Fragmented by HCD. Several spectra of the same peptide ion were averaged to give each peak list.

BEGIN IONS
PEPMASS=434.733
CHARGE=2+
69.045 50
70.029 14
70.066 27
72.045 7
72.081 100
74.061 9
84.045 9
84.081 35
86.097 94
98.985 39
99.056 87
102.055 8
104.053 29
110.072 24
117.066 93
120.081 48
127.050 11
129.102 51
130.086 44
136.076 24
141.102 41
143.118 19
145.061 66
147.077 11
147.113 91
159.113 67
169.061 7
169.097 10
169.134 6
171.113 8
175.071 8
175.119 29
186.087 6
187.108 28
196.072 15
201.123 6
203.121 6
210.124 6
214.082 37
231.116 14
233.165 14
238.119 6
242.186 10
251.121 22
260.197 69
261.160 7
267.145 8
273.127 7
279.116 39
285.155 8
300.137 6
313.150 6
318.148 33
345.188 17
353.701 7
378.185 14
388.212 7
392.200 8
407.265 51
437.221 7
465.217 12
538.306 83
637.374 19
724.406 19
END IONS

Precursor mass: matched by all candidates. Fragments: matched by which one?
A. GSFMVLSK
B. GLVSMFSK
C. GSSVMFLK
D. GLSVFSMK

Answer: C

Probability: 99%
Marked peaks:
72.081 V immonium
84.081 K-17 immonium
86.097 L/I immonium
104.053 M immonium
117.066 a2
120.081 F immonium
127.050 b2-18
129.102 y1-18
130.086 y1-17
145.061 b2
147.077 internal SS-28
147.113 y1
159.113 internal SV-28
169.097 internal SV-18
175.071 internal SS
187.108 internal SV
203.121 internal VM-28
214.082 b3-18
231.116 internal VM
233.165 internal FL-28
242.186 y2-18
251.121 internal MF-28
260.197 y2
261.160 internal FL
279.116 internal MF
300.137 internal SVM-18
313.150 b4-18
318.148 internal SVM
353.701 y6-18^2
378.185 internal VMF
392.200 internal MFL
407.265 y3
465.217 internal SVMF
538.306 y4
637.374 y5
724.406 y6